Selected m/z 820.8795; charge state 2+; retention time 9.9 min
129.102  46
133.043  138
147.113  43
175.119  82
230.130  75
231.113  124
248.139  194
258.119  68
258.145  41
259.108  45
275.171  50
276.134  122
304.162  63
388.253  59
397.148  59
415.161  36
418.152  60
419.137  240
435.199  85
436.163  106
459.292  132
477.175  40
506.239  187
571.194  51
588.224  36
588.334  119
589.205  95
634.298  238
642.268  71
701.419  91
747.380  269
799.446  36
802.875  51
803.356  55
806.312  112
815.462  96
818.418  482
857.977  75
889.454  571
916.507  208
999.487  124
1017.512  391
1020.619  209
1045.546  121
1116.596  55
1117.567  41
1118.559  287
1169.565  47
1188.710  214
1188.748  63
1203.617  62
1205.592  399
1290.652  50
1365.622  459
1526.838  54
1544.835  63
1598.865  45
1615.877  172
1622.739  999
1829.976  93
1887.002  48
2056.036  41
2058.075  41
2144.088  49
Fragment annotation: 889.454 y8, 818.418 y7, 1365.622 y12, 1205.592 y11, 1017.512 y9, 1118.559 y10, 747.380 y6, 419.137 b3-NH3, 634.298 y5, 248.139 a2, 506.239 y4, 133.043 imm(C(cam)), 276.134 b2, 806.312 b7-NH3, 436.163 b3, 435.199 y3, 175.119 y1, 304.162 y2, 418.152 b3-H2O, 259.108 b2-NH3, 477.175 int C(+57.02)STQ
Likeliest peptide: QFC(+57.02)STQAALQAMER (very strong)
Formula: C67H109N21O23S2; Cleavages seen: 12 of 13; Measured neutral mass: 1639.744 Da; Order not shown by the fragments: Q1-F2

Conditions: For digestion, trypsin was used. The experiment used Orbitrap Fusion Lumos as its mass spectrometer.